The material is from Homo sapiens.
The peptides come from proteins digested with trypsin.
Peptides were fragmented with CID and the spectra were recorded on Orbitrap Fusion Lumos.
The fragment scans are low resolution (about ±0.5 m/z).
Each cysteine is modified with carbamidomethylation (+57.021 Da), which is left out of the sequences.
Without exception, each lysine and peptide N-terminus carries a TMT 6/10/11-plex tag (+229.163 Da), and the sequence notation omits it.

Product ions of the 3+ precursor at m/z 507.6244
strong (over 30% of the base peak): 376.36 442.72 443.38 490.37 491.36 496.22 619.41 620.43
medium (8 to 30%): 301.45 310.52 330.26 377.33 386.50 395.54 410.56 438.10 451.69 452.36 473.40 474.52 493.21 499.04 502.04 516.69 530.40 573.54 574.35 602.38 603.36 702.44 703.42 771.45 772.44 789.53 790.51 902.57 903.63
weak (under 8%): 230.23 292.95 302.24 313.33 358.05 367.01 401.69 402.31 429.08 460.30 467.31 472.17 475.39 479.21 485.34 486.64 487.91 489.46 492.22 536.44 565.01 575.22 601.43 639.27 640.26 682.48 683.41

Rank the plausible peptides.
ETIESLENK
ID confidence: almost certain

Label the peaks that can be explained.
367.01 = y4++; 376.36 = y1; 377.33 = y1 isotope; 386.50 = b5-H2O++; 395.54 = b5++; 410.56 = y5++; 442.72 = b6-H2O++; 451.69 = b6++; 460.30 = b2; 490.37 = y2; 601.43 = y3-H2O; 602.38 = y3-NH3; 619.41 = y3; 702.44 = b4; 771.45 = b5-H2O; 789.53 = b5; 902.57 = b6

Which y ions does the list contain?
y1, y2, y3, y4 and y5.

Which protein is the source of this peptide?
Centrosomal protein of 135 kDa (CEP135, Q66GS9), residues 636 to 644.

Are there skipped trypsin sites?
Missed sites: 0.